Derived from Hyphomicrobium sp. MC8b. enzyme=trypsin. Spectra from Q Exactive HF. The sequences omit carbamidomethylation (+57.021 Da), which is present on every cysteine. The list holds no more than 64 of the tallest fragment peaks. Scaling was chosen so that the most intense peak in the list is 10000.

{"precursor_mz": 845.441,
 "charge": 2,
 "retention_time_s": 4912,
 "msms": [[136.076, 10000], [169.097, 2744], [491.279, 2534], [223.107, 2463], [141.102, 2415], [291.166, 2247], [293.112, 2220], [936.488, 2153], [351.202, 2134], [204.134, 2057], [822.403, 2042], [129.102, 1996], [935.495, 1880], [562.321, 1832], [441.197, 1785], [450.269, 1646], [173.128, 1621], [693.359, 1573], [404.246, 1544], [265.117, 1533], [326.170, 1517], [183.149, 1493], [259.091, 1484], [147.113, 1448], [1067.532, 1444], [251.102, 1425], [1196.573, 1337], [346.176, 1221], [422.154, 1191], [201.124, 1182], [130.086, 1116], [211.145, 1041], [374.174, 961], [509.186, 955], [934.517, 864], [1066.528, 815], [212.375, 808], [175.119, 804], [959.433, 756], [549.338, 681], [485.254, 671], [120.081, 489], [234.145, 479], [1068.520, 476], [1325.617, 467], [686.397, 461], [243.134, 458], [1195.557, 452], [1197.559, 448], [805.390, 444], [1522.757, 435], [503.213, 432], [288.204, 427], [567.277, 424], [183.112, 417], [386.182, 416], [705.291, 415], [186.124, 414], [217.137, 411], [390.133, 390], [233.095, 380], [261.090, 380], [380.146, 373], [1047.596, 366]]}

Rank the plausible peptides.
APLDDMLTFHVVFGK
P(correct): 0.99

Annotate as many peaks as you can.
- 120.08: immonium F
- 129.10: y1-H2O
- 130.09: y1-NH3
- 141.10: a2
- 147.11: y1
- 169.10: b2
- 186.12: y2-H2O
- 204.13: y2
- 326.17: int. PLD
- 346.18: int. MLT
- 351.20: y3
- 386.18: int. TFH
- 441.20: int. PLDD
- 450.27: y4
- 549.34: y5
- 686.40: y6
- 934.52: y8
- 1047.60: y9
Probable co-eluting peptide: ISYEEMLEMASLGSK [z=2] - b2 201.12, y2 234.15, y3 291.17, y5 491.28, y6 562.32, y7 693.36, y8 822.40, y10 1066.53